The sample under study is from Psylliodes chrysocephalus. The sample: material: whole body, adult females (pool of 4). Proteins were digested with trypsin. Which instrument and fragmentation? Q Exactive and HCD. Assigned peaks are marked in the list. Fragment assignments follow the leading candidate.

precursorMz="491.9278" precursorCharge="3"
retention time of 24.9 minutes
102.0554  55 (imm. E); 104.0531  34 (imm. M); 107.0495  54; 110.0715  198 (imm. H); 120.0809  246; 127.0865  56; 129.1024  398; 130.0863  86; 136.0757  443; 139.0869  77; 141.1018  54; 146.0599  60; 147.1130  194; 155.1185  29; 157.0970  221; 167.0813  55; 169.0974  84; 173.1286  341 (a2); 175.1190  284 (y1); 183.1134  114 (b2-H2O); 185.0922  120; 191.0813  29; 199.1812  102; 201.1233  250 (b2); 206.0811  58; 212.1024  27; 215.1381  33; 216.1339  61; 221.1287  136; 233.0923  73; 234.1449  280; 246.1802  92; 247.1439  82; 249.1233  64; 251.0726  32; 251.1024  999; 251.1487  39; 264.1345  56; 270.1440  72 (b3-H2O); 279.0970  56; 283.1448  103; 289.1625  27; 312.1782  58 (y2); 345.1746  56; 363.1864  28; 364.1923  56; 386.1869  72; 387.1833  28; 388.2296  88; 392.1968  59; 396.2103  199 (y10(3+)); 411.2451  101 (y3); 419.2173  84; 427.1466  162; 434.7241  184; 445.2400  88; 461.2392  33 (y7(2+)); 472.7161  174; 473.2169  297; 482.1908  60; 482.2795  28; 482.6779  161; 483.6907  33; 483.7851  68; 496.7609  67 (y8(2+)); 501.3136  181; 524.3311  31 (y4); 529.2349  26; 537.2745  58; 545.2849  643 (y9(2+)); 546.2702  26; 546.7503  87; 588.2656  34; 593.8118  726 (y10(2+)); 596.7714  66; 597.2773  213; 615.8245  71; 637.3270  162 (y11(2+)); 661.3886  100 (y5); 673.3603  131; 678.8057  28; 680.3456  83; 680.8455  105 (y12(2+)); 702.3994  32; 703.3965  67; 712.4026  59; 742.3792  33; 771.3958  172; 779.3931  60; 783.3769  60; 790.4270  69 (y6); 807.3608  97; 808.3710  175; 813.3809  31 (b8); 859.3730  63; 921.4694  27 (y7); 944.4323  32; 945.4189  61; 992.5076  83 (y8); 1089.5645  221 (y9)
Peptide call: LSSPPAMEHLVHR
ID confidence: near certain
Mods: none; Formula: C64H104N20O18S; Theoretical neutral mass: 1472.7558 Da; Explained intensity: 33%; Bonds covered: 12 of 12; Protein match: Very long-chain specific acyl-CoA dehydrogenase, mitochondrial (PSYICH_LOCUS4411, A0A9P0CMP5); Protein positions: 491-503; Observed mass: 1472.762 Da; Peptide ends: one end was not made by the enzyme